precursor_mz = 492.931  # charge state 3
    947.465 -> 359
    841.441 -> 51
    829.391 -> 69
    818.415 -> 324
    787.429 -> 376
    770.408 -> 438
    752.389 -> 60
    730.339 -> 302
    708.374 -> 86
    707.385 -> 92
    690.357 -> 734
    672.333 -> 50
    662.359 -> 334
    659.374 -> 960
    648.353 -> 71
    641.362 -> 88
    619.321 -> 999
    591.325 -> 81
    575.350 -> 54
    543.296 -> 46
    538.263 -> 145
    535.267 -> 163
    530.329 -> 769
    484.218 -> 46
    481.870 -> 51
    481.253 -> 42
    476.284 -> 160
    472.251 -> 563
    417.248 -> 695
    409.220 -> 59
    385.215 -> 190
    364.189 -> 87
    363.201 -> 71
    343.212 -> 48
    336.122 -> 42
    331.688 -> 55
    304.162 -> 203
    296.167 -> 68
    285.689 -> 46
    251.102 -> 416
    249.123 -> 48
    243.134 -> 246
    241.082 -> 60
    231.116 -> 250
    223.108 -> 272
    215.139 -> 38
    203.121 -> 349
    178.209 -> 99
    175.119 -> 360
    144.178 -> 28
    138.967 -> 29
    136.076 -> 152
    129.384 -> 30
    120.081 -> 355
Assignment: SRVEFAQELLER (confidence 99%)
Formula: C64H105N19O21
Share of listed intensity explained: 70%
Bond coverage: 9 of 11
From protein: Uncharacterized protein LOC113504100 isoform X1 (LOC113504100, A0A7E5WPC8)
Protein positions: 874-885
Species: Trichoplusia ni
Measured neutral mass: 1475.771 Da
Order not fixed by the main ion series: S1-V3
Ions assigned: y1 = 175.119, y2 = 304.162, y3 = 417.248, y4 = 530.329, y5 = 659.374, y6 = 787.429, b3 = 343.212, b4 = 472.251, b5 = 619.321, b6 = 690.357, b7 = 818.415, b8 = 947.465, y5-H2O = 641.362, y6-NH3 = 770.408, y6-H2O++ = 385.215, y7-NH3 = 841.441, a5 = 591.325, a6 = 662.359, EL-CO internal = 215.139, EL internal = 243.134, Imm-F = 120.081

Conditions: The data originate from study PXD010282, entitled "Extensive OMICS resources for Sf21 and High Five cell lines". Organisms in this study: Spodoptera frugiperda and Trichoplusia ni. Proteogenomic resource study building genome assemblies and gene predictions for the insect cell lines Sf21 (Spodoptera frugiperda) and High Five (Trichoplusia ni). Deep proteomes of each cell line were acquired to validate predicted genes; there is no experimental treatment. The sample: strain: High Five; material: cells; extract: tryptic peptides, high pH reversed-phase prefractionated; method: MaxQuant Andromeda peak list, HCD FTMS. Digestion protease: trypsin. Fragment peaks have been charge-reduced to 1+ wherever their charge could be determined.